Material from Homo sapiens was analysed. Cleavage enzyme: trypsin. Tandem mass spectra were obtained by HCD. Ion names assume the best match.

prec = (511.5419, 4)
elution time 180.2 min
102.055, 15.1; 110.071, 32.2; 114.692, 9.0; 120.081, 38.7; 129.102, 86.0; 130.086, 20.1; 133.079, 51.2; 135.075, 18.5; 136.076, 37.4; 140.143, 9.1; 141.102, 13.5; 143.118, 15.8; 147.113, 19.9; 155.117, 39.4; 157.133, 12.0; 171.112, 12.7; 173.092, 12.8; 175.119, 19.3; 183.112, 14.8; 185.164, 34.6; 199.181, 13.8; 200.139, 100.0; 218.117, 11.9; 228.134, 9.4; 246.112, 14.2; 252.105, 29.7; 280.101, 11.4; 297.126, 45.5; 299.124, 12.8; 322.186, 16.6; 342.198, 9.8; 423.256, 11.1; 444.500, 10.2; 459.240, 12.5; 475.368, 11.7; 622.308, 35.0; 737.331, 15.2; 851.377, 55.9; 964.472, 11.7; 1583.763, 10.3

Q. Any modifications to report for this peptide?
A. No.

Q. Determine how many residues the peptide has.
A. It has 17 residues.

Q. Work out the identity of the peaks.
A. 102.055: E immonium; 110.071: H immonium; 120.081: F immonium; 136.076: Y immonium; 143.118: int GL-CO; 171.112: int GL; 175.119: y1; 200.139: a2; 228.134: b2; 322.186: y2; 423.256: b4-NH3; 459.240: y3; 622.308: y4; 737.331: y5; 851.377: y6; 964.472: y7

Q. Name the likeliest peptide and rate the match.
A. NIVLLKGLEVINDYHFR, firm, 99%